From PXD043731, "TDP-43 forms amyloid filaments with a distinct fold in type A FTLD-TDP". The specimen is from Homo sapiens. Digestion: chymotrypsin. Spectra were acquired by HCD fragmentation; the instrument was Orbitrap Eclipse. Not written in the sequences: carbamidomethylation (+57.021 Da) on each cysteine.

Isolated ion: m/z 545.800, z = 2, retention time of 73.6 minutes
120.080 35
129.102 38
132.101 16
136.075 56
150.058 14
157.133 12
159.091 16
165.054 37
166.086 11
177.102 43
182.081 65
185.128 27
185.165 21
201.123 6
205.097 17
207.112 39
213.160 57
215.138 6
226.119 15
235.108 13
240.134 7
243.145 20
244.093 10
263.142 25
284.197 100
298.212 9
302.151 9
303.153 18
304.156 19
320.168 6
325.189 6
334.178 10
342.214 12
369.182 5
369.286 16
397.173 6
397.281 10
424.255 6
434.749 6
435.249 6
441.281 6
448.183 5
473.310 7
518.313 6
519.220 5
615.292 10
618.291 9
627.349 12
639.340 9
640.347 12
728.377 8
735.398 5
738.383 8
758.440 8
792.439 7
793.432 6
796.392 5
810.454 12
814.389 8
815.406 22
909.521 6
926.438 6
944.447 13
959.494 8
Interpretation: GFQDAVNKVL [0.99]
Elemental formula: C49H79N13O15
Calculated monoisotopic mass: 1089.5819 Da
Explained intensity: 21%
Backbone bonds with an ion: 6 of 9
Source protein: Mitogen-activated protein kinase kinase kinase 5 (MAP3K5, Q99683)
Species: Homo sapiens
Measured neutral mass: 1089.585 Da
Peak identities: 120.080 imm. F; 132.101 y1; 177.102 a2; 205.097 b2; 213.160 y2-H2O; 434.749 y8-H2O++; 435.249 y8-H2O++ isotope; 448.183 b4; 473.310 y4; 519.220 b5; 618.291 b6; 758.440 y7; 959.494 b9